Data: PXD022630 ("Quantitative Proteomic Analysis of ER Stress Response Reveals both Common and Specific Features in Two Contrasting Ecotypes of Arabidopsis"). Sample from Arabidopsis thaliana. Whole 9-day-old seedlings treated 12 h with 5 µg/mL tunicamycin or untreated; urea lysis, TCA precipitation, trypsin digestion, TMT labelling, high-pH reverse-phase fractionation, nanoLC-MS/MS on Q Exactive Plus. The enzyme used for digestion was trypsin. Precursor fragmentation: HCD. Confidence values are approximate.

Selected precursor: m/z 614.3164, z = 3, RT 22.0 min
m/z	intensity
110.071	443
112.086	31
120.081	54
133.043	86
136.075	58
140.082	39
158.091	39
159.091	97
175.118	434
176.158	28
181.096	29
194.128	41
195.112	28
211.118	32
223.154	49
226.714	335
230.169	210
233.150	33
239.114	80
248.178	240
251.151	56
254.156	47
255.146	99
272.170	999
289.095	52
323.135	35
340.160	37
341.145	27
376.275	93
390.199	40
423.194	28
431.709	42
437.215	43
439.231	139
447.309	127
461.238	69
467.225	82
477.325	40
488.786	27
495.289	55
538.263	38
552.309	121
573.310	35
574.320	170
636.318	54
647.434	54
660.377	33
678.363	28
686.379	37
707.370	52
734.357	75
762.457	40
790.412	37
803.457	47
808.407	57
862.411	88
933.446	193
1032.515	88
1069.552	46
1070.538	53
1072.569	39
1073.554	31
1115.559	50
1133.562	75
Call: (tmt)-C(cam)ALC(cam)QAVTHIADPR
Conf.: 99%
Alternatives: none
Mods: a TMT 6/10/11-plex tag on the N-terminus, carbamidomethylation on C1 and carbamidomethylation on C4; Formula: C74[13C]4H130N23[15N]O23S2; Matched intensity: 59%; Precursor neutral mass: 1839.927 Da
Assigned peaks:
110.071	443	Imm-H
112.086	31	Imm-R-NH3
120.081	54	?
133.043	86	Imm-C(cam)
136.075	58	?
140.082	39	?
158.091	39	y1-NH3
159.091	97	?
175.118	434	y1
176.158	28	?
181.096	29	?
194.128	41	?
195.112	28	?
211.118	32	int(TH-CO)
223.154	49	int(HI-CO)
226.714	335	?
230.169	210	whole tag
233.150	33	?
239.114	80	int(TH)
248.178	240	?
251.151	56	int(HI)
254.156	47	y2-H2O
255.146	99	y2-NH3
272.170	999	y2
289.095	52	int(C(cam)Q)
323.135	35	?
340.160	37	?
341.145	27	?
376.275	93	?
390.199	40	b1
423.194	28	?
431.709	42	?
437.215	43	int(HIAD)
439.231	139	?
447.309	127	?
461.238	69	b2
467.225	82	?
477.325	40	?
488.786	27	?
495.289	55	?
538.263	38	?
552.309	121	?
573.310	35	?
574.320	170	b3
636.318	54	?
647.434	54	?
660.377	33	?
678.363	28	?
686.379	37	?
707.370	52	?
734.357	75	b4
762.457	40	?
790.412	37	?
803.457	47	?
808.407	57	?
862.411	88	b5
933.446	193	b6
1032.515	88	b7
1069.552	46	?
1070.538	53	?
1072.569	39	?
1073.554	31	?
1115.559	50	b8-H2O
1133.562	75	b8